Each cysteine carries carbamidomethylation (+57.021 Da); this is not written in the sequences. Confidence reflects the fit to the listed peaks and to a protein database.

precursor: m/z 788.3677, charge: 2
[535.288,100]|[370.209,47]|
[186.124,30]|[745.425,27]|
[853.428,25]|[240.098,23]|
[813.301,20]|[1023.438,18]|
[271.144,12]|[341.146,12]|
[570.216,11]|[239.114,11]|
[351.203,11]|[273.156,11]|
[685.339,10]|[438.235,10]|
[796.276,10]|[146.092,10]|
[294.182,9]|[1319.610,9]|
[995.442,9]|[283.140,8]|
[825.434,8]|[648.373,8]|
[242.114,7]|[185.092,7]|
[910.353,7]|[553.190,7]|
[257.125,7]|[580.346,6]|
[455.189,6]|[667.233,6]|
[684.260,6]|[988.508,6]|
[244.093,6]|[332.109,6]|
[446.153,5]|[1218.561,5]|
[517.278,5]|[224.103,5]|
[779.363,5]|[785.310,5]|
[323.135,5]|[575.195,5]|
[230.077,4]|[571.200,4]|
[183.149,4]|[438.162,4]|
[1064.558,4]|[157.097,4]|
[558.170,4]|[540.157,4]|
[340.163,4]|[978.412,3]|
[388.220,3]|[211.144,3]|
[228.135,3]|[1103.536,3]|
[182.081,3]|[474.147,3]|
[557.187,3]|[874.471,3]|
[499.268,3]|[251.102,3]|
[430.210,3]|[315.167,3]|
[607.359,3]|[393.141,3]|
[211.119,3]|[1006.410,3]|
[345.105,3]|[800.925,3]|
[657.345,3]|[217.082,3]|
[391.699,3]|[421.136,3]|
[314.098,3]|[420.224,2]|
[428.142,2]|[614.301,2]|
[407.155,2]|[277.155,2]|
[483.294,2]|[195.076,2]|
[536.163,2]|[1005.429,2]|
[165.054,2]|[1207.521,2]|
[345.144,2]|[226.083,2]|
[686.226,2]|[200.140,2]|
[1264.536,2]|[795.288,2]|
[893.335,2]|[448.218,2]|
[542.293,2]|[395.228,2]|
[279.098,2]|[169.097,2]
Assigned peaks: 294.182 [y(2)] | 351.203 [y(3)] | 438.235 [y(4)] | 535.288 [y(5)] | 648.373 [y(6)] | 745.425 [y(7)] | 874.471 [y(8)] | 988.508 [y(9)] | 1103.536 [y(10)] | 1218.561 [y(11)] | 1319.610 [y(12)] | 257.125 [b(2)] | 277.155 [y(2)-17] | 420.224 [y(4)-18] | 517.278 [y(5)-18] | 239.114 [b(2)-18] | 240.098 [b(2)-17] | 340.163 [b(3)-18] | 341.146 [b(3)-17] | 455.189 [b(4)-18] | 570.216 [b(5)-18] | 571.200 [b(5)-17] | 684.260 [b(6)-18] | 813.301 [b(7)-18] | 910.353 [b(8)-18] | 1023.438 [b(9)-18] | 1207.521 [b(11)-18] | 1264.536 [b(12)-18] | 779.363 [parent-18^2+] | 157.097 [internal PS-28] | 183.149 [internal PL-28] | 185.092 [internal PS] | 186.124 [internal GK] | 211.144 [internal PL] | 217.082 [internal TD] | 224.103 [internal PSG-18] | 226.083 [internal NE-18] | 230.077 [internal DN] | 242.114 [internal PSG] | 244.093 [internal NE] | 273.156 [internal SGK] | 314.098 [internal TDD-18] | 332.109 [internal TDD] | 345.105 [internal DDN] | 345.144 [internal QTD] | 370.209 [internal PSGK] | 395.228 [internal PLPS] | 446.153 [internal TDDN] | 474.147 [internal DDNE] | 580.346 [internal PLPSGK]
Sequence: QQTDDNEPLPSGKF (0.99)
PTMs: none | Calculated mass: 1574.7213 Da | Precursor error: -0.3 ppm | Intensity explained: 70% | Bond coverage: 11 of 13 | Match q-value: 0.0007 | Protein: Alpha-2-macroglobulin RAP C-terminal domain-containing protein (5N226, G5EF26) | Neutral mass: 1574.721 Da | Order not fixed by the main ion series: K13-F14

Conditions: Sample origin: Caenorhabditis elegans. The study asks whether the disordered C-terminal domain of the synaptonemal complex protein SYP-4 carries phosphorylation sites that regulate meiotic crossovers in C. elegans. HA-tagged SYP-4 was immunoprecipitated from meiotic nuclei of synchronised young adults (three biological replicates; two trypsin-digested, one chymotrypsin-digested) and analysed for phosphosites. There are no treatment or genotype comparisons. Experimental condition: strain: syp-4::ha(ie29); gfp::cosa-1(meIs8); genotype: HA-tagged SYP-4, GFP-tagged COSA-1; material: meiotic nuclei from germline; time: young adult (48 hours after L1); medium: peptone-enriched nematode growth medium with E. coli OP50; treatment: bait: anti-HA antibody (SYP-4::HA); extract: anti-HA immunoprecipitation, in-gel digestion. The peptides result from digestion with chymotrypsin.